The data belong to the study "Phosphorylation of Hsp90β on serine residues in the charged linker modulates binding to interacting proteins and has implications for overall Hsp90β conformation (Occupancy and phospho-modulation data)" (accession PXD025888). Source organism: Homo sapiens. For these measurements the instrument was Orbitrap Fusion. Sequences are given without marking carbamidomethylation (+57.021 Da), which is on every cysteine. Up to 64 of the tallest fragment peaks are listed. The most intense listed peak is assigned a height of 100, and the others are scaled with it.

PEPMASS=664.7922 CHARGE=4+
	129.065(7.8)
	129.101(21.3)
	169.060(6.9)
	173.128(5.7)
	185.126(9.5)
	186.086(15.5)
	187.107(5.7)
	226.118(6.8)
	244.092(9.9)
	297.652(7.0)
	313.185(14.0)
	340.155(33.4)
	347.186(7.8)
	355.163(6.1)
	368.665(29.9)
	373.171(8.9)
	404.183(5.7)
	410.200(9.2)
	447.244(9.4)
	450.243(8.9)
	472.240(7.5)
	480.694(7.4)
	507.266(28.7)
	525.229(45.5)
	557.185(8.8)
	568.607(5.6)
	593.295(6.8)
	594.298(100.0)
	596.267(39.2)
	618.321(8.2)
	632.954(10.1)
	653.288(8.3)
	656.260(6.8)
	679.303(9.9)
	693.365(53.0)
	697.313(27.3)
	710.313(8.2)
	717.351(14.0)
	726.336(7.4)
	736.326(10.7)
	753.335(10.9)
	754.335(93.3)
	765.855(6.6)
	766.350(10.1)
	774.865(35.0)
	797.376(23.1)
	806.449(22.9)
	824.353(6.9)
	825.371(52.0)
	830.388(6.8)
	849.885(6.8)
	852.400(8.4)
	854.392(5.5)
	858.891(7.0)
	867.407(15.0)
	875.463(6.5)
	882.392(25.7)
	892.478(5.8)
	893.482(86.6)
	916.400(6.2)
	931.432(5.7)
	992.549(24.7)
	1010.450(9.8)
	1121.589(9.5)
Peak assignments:
- y5, 594.298
- b7, 754.335
- y8, 893.482
- y6, 693.365
- b8, 825.371
- b4, 525.229
- b5, 596.267
- y14-H3PO4++, 774.865
- b6-H2O++, 340.155
- b7-H2O++, 368.665
- y4, 507.266
- b6, 697.313
- b9, 882.392
- y9, 992.549
- a8, 797.376
- y7, 806.449
- internal-GQ, 186.086
- y16-H3PO4++, 867.407
- y13-H3PO4++, 717.351
- y2, 313.185
- b7-H2O, 736.326
- b6-H2O, 679.303
- internal-QD, 244.092
- b10, 1010.450
- y1, 185.126
- y10, 1121.589
- y8++, 447.244
- b3, 410.200
- y3, 450.243
- y11++, 618.321
- y6++, 347.186
- internal-GA, 129.065
- a7, 726.336
- y5++, 297.652
- y8-H2O, 875.463
- y16++, 916.400
- y18-H3PO4++, 931.432
- internal-VS, 187.107
- b8-H2O++, 404.183
- a9, 854.392
Ranking:
* R[+10.0083]QDDATGAGQDS[+79.9663]ENEVSLVSGHQR[+10.0083], firm, 99%
Monoisotopic mass: 2655.1425 Da; Intensity explained: 83%; From protein: Ankyrin-1 (ANK1, P16157); Measured neutral mass: 2655.140 Da; Order not fixed by the main ion series: R1-D3, D11-E13